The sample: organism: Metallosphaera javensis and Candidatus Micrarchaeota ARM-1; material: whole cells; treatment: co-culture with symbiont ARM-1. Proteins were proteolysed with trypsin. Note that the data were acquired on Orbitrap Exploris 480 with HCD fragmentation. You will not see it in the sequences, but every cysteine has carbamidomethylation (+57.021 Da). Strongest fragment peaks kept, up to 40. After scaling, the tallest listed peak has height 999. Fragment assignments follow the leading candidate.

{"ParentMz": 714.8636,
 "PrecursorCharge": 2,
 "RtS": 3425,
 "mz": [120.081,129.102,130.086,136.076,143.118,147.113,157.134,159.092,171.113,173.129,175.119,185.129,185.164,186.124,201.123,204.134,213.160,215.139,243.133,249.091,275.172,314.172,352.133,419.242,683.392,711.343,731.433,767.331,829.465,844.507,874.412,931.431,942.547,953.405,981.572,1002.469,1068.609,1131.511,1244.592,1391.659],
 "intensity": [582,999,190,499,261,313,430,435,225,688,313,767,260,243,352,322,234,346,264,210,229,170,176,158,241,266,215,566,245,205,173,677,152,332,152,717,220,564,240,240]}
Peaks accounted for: 175.119 y1 +R; 419.242 y3 +FP; 711.343 y5 +YE; 874.412 y6 +Y; 931.431 y7 +G; 1002.469 y8 +A; 1131.511 y9 +E; 1244.592 y10 +L; 185.129 b2 +IA; 157.134 a2; 314.172 internal ALE; 120.081 imm. F; 136.076 imm. Y
Peptide: IALEAGYYEFPR
Est. probability: 99%
Modified residues: none
Calculated monoisotopic mass: 1427.7085 Da
Intensity explained: 40%
Backbone bonds with an ion: 8 of 11
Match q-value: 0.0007
Order not fixed by the main ion series: I1-A2, Y8-E9, F10-P11